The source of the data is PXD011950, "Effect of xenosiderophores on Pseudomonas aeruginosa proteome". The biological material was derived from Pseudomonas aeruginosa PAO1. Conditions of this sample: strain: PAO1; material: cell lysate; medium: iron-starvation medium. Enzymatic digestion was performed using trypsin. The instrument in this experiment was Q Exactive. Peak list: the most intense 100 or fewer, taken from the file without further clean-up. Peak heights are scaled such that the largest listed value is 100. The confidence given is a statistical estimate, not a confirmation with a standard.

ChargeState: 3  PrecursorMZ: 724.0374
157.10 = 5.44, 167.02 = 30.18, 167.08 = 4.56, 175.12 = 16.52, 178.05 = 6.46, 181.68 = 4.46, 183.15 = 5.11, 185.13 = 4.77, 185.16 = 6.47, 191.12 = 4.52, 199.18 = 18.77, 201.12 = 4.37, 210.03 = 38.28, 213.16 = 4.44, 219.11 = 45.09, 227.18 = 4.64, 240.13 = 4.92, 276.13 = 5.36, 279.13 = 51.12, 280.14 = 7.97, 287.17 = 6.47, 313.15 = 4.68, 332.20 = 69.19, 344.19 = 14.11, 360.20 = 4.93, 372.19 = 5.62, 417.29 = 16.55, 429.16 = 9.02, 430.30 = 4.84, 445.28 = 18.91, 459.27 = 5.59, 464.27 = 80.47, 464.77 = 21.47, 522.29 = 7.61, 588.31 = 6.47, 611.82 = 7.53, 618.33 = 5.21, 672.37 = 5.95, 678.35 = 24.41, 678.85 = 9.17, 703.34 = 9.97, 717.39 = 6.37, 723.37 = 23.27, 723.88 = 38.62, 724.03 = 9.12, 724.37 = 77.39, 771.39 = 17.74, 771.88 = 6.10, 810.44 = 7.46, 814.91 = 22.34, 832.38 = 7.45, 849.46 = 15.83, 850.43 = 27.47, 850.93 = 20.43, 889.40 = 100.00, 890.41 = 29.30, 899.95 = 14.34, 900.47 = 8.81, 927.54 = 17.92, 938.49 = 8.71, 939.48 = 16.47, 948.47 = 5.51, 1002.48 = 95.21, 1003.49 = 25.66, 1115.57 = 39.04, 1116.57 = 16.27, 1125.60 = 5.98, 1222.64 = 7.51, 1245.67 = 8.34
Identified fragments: 175.12 y1, 287.17 y4^2, 927.54 y8, 464.27 y8^2, 678.35 y12^2, 771.39 y13^2, 814.91 y14^2, 850.43 y15^2, 899.95 y16^2, 372.19 b5, 344.19 a5, 724.03 precursor^3, 429.16 int(PTDD), 464.77 y8^2 M+1, 678.85 y12^2 M+1, 771.88 y13^2 M+1, 850.93 y15^2 M+1
Candidates: {"GGSGLVASWPTDDPGISRLER": "90%"}
PTMs: none; Elemental formula: C93H148N28O32; Bond coverage: 8 of 20; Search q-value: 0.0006; Taxon: Pseudomonas aeruginosa
Probably mixed in: FALILGEDEVANR (2+, m/z 723.88): 219.11 b2, 332.20 b3, 360.20 y3, 445.28 b4, 459.27 y4, 588.31 y5, 832.38 y7, 889.40 y8, 1002.48 y9, 1115.57 y10